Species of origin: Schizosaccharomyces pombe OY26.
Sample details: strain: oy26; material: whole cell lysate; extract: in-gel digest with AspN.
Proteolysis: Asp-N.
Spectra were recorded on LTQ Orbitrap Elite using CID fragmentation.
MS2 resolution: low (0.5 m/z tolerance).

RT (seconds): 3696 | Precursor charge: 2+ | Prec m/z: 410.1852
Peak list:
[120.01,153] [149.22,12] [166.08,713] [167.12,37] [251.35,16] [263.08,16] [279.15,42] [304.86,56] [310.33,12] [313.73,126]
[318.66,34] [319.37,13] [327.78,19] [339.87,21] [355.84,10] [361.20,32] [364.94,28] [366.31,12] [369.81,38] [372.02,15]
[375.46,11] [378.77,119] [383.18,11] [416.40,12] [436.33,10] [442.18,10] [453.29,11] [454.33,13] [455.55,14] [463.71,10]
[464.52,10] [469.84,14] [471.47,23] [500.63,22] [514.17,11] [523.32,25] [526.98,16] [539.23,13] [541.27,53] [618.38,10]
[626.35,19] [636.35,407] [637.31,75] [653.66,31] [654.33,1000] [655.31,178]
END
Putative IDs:
1. DNHSSIF, 80%
2. NDHSSIF, 10%
The fragments do not clearly separate these candidates.
Peak identities for the first candidate:
ion	m/z
y1	166.08
y2	279.15
b5	541.27
b6	654.33
b5-H2O	523.32
b6-H2O	636.35
immonium F	120.01
b6 M+1	655.31